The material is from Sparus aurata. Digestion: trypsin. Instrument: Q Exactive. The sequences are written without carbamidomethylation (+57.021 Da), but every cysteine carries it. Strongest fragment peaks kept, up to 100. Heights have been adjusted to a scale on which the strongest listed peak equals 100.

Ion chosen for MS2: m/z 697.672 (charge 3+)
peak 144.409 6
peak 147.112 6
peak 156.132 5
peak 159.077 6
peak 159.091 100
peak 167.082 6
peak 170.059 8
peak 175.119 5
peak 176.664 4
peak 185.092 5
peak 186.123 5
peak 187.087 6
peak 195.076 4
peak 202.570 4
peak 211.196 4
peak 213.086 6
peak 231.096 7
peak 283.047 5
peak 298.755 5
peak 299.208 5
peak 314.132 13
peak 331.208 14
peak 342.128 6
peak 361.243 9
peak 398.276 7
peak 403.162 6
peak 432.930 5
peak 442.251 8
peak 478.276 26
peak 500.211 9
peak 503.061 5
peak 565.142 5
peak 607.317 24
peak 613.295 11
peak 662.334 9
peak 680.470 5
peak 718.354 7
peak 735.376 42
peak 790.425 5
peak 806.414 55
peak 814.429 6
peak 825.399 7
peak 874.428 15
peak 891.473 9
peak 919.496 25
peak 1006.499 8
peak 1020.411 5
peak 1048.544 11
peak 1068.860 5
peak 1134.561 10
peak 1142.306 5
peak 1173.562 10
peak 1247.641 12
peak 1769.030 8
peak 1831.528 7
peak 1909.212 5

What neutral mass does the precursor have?
Subtract 1.00728 from the m/z and multiply the result by 3: 2089.994 Da.

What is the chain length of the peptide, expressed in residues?
18 residues long.

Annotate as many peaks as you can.
y1 147.112, b2 159.077, imm. W 159.091, int PSE 314.132, y3 361.243, int SEW 403.162, int WPSE 500.211, int PSEWL 613.295, y6 662.334, y7 790.425, y14 2+ 825.399, y8 891.473, y9 1006.499, y10 1134.561, y11 1247.641

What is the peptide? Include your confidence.
1) ASWPSEWLQDTKGEDTLK (0.99)

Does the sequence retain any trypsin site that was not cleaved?
1, after K12.

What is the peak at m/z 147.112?
Ion y1 is the peak at m/z 147.112: the last residue (K), charge 1+.